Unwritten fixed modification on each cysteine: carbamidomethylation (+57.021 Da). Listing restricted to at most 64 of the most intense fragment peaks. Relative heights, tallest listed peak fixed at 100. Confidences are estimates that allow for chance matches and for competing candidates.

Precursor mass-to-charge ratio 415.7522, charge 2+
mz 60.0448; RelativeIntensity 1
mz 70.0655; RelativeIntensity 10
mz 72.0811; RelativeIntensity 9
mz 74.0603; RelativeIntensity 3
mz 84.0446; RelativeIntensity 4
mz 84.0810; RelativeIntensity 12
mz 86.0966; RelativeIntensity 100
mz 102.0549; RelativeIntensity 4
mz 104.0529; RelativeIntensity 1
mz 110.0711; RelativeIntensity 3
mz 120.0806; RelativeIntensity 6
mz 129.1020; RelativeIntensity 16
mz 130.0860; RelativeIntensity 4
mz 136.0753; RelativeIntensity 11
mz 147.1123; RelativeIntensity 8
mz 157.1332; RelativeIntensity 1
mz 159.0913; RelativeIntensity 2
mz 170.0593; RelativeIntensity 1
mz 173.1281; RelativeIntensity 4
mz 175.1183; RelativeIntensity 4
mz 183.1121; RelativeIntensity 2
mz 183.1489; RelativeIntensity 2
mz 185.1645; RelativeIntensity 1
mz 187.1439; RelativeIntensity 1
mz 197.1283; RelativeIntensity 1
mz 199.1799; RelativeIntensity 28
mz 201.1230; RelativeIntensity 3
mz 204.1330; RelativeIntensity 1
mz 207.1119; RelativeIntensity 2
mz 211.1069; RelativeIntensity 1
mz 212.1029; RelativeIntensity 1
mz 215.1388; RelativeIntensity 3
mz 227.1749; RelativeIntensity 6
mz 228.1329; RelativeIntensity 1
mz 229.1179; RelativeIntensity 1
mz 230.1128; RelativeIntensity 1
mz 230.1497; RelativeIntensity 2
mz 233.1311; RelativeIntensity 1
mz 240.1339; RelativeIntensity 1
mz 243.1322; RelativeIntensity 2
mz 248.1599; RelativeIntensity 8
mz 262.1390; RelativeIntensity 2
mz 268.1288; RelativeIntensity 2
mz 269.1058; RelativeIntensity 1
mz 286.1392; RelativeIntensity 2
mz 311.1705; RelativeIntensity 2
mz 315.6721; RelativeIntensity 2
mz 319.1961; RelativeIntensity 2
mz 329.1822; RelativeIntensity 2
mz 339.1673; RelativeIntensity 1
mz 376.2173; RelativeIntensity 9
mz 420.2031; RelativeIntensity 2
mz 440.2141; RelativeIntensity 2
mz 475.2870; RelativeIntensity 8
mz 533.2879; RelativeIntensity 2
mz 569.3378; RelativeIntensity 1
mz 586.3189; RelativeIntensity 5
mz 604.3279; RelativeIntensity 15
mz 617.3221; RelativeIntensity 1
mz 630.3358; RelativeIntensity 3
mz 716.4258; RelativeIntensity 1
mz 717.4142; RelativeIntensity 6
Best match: LLEVGATK [0.99]
Modifications: none; Precursor error: -1.3 ppm; Matched intensity: 78%; Cleavages seen: 7 of 7; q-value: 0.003; Neutral mass: 829.490 Da
Annotated peaks:
- 147.11: y1
- 248.16: y2
- 319.20: y3
- 376.22: y4
- 475.29: y5
- 604.33: y6
- 717.41: y7
- 227.17: b2
- 129.10: y1-H2O
- 130.09: y1-NH3
- 230.15: y2-H2O
- 586.32: y6-H2O
- 199.18: a2
- 201.12: internal EV-CO
- 211.11: internal EV-H2O
- 212.10: internal GAT-H2O
- 215.14: internal LE-CO
- 228.13: internal VGA
- 229.12: internal EV
- 230.11: internal GAT
- 243.13: internal LE
- 268.13: internal EVG-H2O
- 286.14: internal EVG
- 329.18: internal VGAT
- 72.08: V immonium
- 74.06: T immonium
- 84.04: E-H2O immonium
- 84.08: K-NH3 immonium
- 86.10: L/I immonium
- 102.05: E immonium

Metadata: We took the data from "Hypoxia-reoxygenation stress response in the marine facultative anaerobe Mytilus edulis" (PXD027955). Material from Mytilus edulis was analysed. The sample: material: digestive gland mitochondria; extract: phosphoprotein enrichment; treatment: normoxic control. Digest: trypsin. Instrument used: Q Exactive.